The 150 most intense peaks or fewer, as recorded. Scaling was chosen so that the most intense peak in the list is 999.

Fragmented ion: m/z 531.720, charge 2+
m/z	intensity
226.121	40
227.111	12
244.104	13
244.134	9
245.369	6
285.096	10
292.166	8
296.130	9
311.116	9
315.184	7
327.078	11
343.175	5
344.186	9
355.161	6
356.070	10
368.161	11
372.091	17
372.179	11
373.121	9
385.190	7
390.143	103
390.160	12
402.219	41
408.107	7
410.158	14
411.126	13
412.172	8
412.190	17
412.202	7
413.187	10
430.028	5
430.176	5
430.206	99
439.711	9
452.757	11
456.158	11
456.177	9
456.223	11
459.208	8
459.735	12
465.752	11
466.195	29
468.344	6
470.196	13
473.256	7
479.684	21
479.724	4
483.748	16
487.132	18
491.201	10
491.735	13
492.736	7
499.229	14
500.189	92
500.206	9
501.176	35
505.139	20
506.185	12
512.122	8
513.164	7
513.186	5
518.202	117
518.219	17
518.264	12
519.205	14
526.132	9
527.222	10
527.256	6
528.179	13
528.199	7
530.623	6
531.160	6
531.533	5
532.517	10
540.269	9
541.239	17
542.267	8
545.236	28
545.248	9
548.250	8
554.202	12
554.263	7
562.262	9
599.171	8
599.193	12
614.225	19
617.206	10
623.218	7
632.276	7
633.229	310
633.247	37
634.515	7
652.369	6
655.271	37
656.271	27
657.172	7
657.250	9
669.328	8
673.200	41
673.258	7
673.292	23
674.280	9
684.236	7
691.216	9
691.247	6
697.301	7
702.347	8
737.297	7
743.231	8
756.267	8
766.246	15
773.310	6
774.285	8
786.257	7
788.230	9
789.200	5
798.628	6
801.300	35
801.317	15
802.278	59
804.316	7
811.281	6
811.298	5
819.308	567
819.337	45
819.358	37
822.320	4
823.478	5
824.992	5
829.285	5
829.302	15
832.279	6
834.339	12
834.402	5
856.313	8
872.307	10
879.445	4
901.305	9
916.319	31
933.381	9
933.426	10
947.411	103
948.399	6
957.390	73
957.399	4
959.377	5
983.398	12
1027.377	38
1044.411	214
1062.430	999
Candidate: DKWDQY(ph)K, probability 0.99
Modifications: phosphorylation on Y6; Bonds covered: 6 of 6; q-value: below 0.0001; From protein: Calcium homeostasis endoplasmic reticulum protein (CHERP, Q8IWX8); Protein's organism: Homo sapiens; Precursor neutral mass: 1061.425 Da
Interpreted peaks: 1062.430 parent, 819.308 y5, 633.229 y4, 518.202 y3, 947.411 y6, 390.143 y2, 430.206 b3, 500.189 y3-H2O, 802.278 y5-NH3, 673.200 internal WDQY(ph), 226.121 b2-H2O, 801.300 y5-H2O, 501.176 y3-NH3, 916.319 b6, 545.236 b4, 673.292 b5, 519.205 y3 iso1, 410.158 y5++, 413.187 b3-NH3, 527.222 b4-H2O, 373.121 y2-NH3, 412.202 b3-H2O, 315.184 internal KW, 430.176 internal WDQ

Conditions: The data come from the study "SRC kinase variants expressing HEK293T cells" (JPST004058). Species of origin: Homo sapiens. Recorded for this sample: strain: HEK293T; material: cell lysate; extract: TiO2 phosphopeptide enrichment. Digestion of the proteins employed trypsin.